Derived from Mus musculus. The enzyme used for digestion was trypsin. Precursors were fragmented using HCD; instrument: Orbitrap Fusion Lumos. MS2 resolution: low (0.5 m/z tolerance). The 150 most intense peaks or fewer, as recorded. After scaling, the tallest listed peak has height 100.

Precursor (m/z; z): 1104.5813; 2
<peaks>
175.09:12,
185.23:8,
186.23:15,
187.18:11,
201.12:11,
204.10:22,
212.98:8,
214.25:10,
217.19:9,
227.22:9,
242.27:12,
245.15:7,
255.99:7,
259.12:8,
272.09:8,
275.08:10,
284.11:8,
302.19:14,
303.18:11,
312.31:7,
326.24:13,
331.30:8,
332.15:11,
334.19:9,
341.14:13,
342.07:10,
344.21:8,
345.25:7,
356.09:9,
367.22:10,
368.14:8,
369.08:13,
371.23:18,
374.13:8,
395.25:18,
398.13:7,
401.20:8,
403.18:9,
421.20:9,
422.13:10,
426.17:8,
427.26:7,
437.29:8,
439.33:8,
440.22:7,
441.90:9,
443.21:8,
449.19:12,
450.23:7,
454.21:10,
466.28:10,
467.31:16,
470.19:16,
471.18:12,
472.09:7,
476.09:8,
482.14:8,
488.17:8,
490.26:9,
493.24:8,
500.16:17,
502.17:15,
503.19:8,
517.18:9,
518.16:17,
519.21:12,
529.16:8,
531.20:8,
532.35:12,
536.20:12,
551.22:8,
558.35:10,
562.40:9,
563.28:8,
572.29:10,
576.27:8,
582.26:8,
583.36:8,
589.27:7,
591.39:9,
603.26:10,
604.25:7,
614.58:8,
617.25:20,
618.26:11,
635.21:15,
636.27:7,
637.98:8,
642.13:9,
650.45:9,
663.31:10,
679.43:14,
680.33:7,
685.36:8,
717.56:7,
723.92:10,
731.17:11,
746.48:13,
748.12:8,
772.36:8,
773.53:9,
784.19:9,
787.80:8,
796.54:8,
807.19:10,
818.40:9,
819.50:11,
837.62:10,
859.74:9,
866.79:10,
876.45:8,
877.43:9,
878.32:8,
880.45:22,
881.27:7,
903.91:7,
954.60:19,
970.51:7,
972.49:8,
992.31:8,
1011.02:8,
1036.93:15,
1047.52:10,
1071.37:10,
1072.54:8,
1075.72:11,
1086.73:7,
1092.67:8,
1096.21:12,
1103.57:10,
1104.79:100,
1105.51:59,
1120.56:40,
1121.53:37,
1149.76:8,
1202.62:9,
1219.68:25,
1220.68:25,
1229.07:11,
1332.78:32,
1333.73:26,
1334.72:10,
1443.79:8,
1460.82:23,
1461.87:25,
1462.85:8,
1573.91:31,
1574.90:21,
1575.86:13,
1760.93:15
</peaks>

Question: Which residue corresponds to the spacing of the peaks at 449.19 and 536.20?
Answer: The spacing comes out at 87.01. That corresponds to serine (S), residue mass 87.03.

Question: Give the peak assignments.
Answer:
y_11	1120.56
y_13	1332.78
y_15	1573.91
y_13 13C	1333.73
y_12	1219.68
y_14 13C	1461.87
y_14	1460.82
y_17^2	880.45
y_15 13C	1574.90
b_6-H2O	617.25
b_5-H2O	518.16
b_6	635.21
b_3	302.19
y_10^2	532.35
b_4	449.19
b_5	536.20
y_8	819.50
y_4	422.13
y_7	663.31
y_12-NH3	1202.62
a_4	421.20
y_14-NH3	1443.79
b_9-NH3	972.49
b_8	876.45
y_5	493.24
b_3-H2O	284.11
b_6 13C	636.27

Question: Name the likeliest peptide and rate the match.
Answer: DGEFSVLQLVGMLRGIASGMK
Conf.: 98%
Lower-ranked matches: none found

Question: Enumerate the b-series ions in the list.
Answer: b3, b4, b5, b6 and b8.

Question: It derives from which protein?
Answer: Ephrin type-A receptor 2 (Epha2, Q03145), residues 709 to 729.

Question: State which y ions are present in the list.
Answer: y4, y5, y7, y8, y10, y11, y12, y13, y14, y15 and y17.